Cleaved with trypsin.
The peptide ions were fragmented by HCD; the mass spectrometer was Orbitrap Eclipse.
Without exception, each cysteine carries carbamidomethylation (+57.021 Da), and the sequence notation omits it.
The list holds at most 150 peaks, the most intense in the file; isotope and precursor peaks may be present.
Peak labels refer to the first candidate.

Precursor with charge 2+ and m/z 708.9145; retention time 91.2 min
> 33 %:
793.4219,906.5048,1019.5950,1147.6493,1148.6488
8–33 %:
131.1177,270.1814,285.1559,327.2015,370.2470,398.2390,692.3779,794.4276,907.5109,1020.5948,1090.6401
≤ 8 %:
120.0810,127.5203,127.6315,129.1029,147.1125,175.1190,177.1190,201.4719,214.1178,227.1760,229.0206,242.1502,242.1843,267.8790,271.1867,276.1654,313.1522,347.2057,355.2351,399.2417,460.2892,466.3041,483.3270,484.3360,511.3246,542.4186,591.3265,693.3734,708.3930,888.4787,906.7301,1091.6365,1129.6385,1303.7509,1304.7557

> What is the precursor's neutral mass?
Using (m/z − 1.00728) × 2, the mass is 1415.814 Da.

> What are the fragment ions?
175.1190	y1 +R
276.1654	y2 +T
347.2057	y3 +A
460.2892	y4 +L
591.3265	y5 +M
692.3779	y6 +T
793.4219	y7 +T
906.5048	y8 +L
1019.5950	y9 +I
1090.6401	y10 +A
1147.6493	y11 +G
1303.7509	y12 +K(+27.99)
270.1814	b2 +LK(+27.99)
327.2015	b3 +G
398.2390	b4 +A
511.3246	b5 +I
1129.6385	y11-H2O
242.1843	a2
370.2470	a4
483.3270	a5
214.1178	K(+27.99)G internal
227.1760	IL internal
242.1502	GAI internal
285.1559	K(+27.99)GA internal
355.2351	GAIL internal
271.1867	b2+i
399.2417	b4+i
794.4276	y7+i
907.5109	y8+i
1020.5948	y9+i
1091.6365	y10+i
1148.6488	y11+i
1304.7557	y12+i

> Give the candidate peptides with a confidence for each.
LK(+27.99)GAILTTMLATR
ID confidence: fairly high, 90%